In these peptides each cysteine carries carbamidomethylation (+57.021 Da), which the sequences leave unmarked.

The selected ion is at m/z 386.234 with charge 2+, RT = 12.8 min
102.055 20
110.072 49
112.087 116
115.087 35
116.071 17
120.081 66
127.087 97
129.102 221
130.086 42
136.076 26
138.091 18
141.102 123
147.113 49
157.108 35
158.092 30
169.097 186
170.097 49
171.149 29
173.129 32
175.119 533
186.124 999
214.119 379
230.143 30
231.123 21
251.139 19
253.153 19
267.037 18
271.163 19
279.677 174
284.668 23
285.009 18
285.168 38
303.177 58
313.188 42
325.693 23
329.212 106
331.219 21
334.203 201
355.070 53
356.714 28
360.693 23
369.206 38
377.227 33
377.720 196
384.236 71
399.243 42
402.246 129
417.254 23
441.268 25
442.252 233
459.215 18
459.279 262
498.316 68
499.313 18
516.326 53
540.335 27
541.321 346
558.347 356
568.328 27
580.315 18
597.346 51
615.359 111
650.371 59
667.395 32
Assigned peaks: R-NH3 immonium (112.09), y1-H2O (157.11), y1-NH3 (158.09), y1 (175.12), a2 (186.12), b2 (214.12), y4^2+ (230.14), y5-NH3^2+ (271.16), y5^2+ (279.68), internal-GAR (285.17), b3 (313.19), y6^2+ (329.21), y2 (331.22), prec-H2O^2+ (377.23), prec-NH3^2+ (377.72), internal-VGAR (384.24), y4-H2O (441.27), y4-NH3 (442.25), y4 (459.28), y5-NH3 (541.32), y5 (558.35), b6-NH3 (580.32), b6 (597.35)
Putative IDs:
  NVVGARR 0.95
PTMs: none
Theoretical neutral mass: 770.4511 Da
Explained intensity: 65%
Cleavages seen: 5 of 6
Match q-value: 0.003
Measured neutral mass: 770.453 Da

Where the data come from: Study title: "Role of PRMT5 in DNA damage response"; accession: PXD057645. Source species: Homo sapiens. Protein digestion was performed with trypsin. Peptides were fragmented with HCD and the spectra were recorded on Orbitrap Exploris 240.